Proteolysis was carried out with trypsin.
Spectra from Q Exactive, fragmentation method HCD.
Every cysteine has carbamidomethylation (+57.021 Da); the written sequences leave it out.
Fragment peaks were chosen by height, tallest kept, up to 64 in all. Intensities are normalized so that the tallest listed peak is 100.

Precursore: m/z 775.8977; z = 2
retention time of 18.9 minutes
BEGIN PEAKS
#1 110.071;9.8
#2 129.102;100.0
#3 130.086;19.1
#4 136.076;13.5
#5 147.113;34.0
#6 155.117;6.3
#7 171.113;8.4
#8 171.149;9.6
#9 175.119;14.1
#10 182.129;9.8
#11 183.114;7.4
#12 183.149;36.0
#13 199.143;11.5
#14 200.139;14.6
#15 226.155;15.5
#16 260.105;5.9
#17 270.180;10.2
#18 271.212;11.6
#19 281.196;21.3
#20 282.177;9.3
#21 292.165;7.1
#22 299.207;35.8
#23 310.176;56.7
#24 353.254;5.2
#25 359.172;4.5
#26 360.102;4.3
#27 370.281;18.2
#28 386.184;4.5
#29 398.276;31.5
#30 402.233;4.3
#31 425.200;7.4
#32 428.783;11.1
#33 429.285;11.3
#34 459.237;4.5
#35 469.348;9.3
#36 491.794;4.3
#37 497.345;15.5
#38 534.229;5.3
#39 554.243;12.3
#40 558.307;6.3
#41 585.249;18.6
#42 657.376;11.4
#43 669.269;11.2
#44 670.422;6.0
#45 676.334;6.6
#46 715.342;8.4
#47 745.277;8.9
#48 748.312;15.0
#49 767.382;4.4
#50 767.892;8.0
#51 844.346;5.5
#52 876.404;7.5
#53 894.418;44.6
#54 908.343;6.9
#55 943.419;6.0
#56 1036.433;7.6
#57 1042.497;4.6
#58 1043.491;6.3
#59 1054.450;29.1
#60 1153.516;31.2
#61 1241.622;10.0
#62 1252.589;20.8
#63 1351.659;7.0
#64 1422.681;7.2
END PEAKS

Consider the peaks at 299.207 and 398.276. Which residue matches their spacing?
For a gap of 99.069, the match is valine (V), with residue mass 99.068.

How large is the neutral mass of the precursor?
1549.781 Da, calculated as (m/z − 1.00728) × 2.

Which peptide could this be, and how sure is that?
KAVVVCPKDEDYK
Match confidence: 0.99
Alternatives: -

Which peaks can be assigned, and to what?
147.113	y1
310.176	y2
425.200	y3
554.243	y4
669.269	y5
894.418	y7
1054.450	y8
1153.516	y9
1252.589	y10
1351.659	y11
676.334	y11 2+
1422.681	y12
200.139	b2
299.207	b3
398.276	b4
497.345	b5
657.376	b6
1241.622	b11
129.102	y1-H2O
130.086	y1-NH3
292.165	y2-H2O
876.404	y7-H2O
1036.433	y8-H2O
182.129	b2-H2O
183.114	b2-NH3
281.196	b3-H2O
282.177	b3-NH3
271.212	a3
370.281	a4
469.348	a5
767.382	precursor-NH3 2+
171.113	internal AV
171.149	internal VV-CO
199.143	internal VV
226.155	internal PK
260.105	internal VC
270.180	internal AVV
359.172	internal VVC
360.102	internal DED
386.184	internal CPK
585.249	internal PKDED
748.312	internal PKDEDY
136.076	imm. Y